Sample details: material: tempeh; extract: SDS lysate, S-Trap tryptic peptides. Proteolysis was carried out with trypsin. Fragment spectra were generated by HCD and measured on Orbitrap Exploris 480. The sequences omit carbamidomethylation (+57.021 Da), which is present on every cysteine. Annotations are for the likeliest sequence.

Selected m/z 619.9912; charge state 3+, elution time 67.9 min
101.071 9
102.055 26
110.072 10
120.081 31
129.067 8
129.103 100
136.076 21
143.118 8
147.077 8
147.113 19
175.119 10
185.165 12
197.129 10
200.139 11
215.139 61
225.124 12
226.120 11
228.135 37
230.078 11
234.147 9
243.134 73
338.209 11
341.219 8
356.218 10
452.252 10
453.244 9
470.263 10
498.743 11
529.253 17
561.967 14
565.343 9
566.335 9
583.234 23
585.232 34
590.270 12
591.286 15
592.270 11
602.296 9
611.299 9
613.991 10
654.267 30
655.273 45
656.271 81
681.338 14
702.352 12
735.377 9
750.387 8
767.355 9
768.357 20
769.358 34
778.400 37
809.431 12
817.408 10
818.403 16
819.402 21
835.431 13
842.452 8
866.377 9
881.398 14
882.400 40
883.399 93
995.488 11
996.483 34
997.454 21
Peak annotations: 147.11 y1 +K, 234.15 y2 +S, 681.34 y5 +WNF, 809.43 y6 +K, 778.40 y14^2, 842.45 y15^2 +K, 561.97 y15^3, 129.10 y1-18, 453.24 y7-17^2, 147.08 a2, 613.99 precursor-18^3, 120.08 imm F
Putative IDs:
#1 SSKGGLFGDSIKWNFSK (confidence 0.90)
Modifications: none
Formula: C85H128N22O25
Monoisotopic mass: 1856.9421 Da
Mass error: +5.2 ppm
Share of listed intensity explained: 20%
Bond coverage: 6 of 16
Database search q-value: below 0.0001
Precursor neutral mass: 1856.952 Da
Order taken from the database: G4-I11, W13-F15
Probably co-isolated: ELINLATM(ox)CR, charge 2, m/z 618.81; its peaks: 175.12 y1, 243.13 b2, 356.22 b3, 470.26 b4, 583.23 y4, 654.27 y5, 767.36 y6, 881.40 y7